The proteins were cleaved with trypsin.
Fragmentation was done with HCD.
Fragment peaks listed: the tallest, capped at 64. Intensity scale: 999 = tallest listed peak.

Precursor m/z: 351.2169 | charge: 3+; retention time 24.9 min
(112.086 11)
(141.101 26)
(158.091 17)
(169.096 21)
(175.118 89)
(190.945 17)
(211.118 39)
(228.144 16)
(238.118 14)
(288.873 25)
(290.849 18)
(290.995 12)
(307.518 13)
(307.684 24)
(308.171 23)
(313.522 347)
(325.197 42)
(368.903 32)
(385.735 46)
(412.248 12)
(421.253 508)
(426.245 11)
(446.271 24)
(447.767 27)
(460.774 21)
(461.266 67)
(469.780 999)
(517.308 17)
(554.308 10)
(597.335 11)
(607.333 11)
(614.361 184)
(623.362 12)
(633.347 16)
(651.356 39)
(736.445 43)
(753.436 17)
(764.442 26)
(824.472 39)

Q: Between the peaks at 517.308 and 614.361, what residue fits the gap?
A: The difference is 97.053, which corresponds to proline (P), residue mass 97.053.

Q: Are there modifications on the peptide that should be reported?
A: Nope.

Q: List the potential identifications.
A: LPARPAGTIR, probability 0.99

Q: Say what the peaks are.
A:
m/z 112.086: Imm-R-NH3
m/z 141.101: int PA-CO
m/z 158.091: y1-NH3
m/z 169.096: int PA
m/z 175.118: y1
m/z 228.144: int AR
m/z 307.684: y6++
m/z 313.522: y9+++
m/z 325.197: int PAR
m/z 385.735: y7++
m/z 412.248: y8-H2O++
m/z 421.253: y8++
m/z 446.271: y4
m/z 460.774: y9-H2O++
m/z 461.266: y9-NH3++
m/z 469.780: y9++
m/z 517.308: y5
m/z 597.335: y6-NH3
m/z 614.361: y6
m/z 736.445: a8
m/z 753.436: y7-NH3
m/z 764.442: b8
m/z 824.472: y8-NH3